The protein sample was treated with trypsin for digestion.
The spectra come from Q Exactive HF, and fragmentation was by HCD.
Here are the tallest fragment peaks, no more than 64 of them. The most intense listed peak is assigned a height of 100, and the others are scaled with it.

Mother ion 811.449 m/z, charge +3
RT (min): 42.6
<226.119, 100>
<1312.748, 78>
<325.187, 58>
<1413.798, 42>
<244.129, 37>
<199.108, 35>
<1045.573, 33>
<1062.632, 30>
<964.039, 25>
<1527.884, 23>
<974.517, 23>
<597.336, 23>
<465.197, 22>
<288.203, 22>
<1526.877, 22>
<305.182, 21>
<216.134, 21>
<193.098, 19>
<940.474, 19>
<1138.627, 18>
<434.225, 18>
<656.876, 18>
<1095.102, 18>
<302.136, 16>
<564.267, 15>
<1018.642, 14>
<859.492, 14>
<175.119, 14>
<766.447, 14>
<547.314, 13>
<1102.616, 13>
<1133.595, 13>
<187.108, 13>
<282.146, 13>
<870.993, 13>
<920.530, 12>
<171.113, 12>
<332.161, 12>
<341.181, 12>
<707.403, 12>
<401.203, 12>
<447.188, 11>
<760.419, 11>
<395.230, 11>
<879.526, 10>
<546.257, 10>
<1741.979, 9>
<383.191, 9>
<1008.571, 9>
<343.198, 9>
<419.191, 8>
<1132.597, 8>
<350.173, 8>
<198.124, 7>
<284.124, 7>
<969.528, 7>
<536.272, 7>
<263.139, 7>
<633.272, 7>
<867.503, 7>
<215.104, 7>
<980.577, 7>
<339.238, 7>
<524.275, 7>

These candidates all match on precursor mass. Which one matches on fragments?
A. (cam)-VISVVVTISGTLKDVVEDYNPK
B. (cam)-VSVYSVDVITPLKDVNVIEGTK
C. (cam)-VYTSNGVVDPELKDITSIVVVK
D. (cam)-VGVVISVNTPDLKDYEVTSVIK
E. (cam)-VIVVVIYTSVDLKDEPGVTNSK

(cam)-VSVYSVDVITPLKDVNVIEGTK, listed as B. Count the b and y ions that match: 2 for A, 20 for B, 1 for C, 1 for D and 1 for E.

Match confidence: 0.85
Peak identities:
ion	m/z
y3 +GTK	305.182
y4 +E	434.225
y5 +I	547.314
y7 +NV	760.419
y8 +V	859.492
y9 +D	974.517
y10 +K	1102.616
y12 +PL	1312.748
y12 2+	656.876
y13 +T	1413.798
y13 2+	707.403
y14 +I	1526.877
y16 2+ +DV	870.993
y17 2+ +V	920.530
y18 2+ +S	964.039
y19 2+ +Y	1045.573
y20 2+ +V	1095.102
y21 2+ +S	1138.627
b2 +(cam)-VS	244.129
b3 +V	343.198
b2-H2O	226.119
b3-H2O	325.187
a2	216.134
int TP-CO	171.113
int SV	187.108
int TP	199.108
int VD	215.104
int VY	263.139
int SVD-H2O	284.124
int SVD	302.136
int SVY-H2O	332.161
int PLK	339.238
int SVY	350.173
int SVDV	401.203
int YSVD	465.197
y14 13C	1527.884